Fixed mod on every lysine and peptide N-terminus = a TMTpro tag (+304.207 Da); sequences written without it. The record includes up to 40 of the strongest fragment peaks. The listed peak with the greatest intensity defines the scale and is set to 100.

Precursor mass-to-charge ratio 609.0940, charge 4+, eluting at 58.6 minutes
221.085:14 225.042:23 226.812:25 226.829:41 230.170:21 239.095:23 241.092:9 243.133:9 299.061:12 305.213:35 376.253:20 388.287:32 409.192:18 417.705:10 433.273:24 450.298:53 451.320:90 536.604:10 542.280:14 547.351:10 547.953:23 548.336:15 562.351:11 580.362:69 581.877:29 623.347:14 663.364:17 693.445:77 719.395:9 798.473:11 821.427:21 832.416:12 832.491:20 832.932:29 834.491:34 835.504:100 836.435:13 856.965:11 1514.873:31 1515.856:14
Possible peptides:
* AGW[Trp->Kynurenin]NDADKNGVLEK | 0.90
Modified residues: oxidation to kynurenine on W3; Elemental formula: C88[13C]21H176N22[15N]6O33; Theoretical neutral mass: 2432.3481 Da; Precursor error: -0.5 ppm; Share of listed intensity explained: 34%; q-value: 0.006; Taxon: Bdellovibrio bacteriovorus; Observed mass: 2432.347 Da
Marked peaks:
221.085 14 unknown
225.042 23 unknown
226.812 25 unknown
226.829 41 unknown
230.170 21 unknown
239.095 23 unknown
241.092 9 unknown
243.133 9 unknown
299.061 12 unknown
305.213 35 cleaved tag
376.253 20 b1
388.287 32 unknown
409.192 18 unknown
417.705 10 unknown
433.273 24 b2
450.298 53 unknown
451.320 90 y1
536.604 10 unknown
542.280 14 unknown
547.351 10 unknown
547.953 23 unknown
548.336 15 unknown
562.351 11 y2-H2O
580.362 69 y2
581.877 29 unknown
623.347 14 b3
663.364 17 unknown
693.445 77 y3
719.395 9 unknown
798.473 11 unknown
821.427 21 b10++
832.416 12 unknown
832.491 20 unknown
832.932 29 unknown
834.491 34 unknown
835.504 100 unknown
836.435 13 unknown
856.965 11 unknown
1514.873 31 unknown
1515.856 14 unknown

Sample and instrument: Peptides were produced with trypsin as the protease. MS used: Orbitrap Fusion Lumos.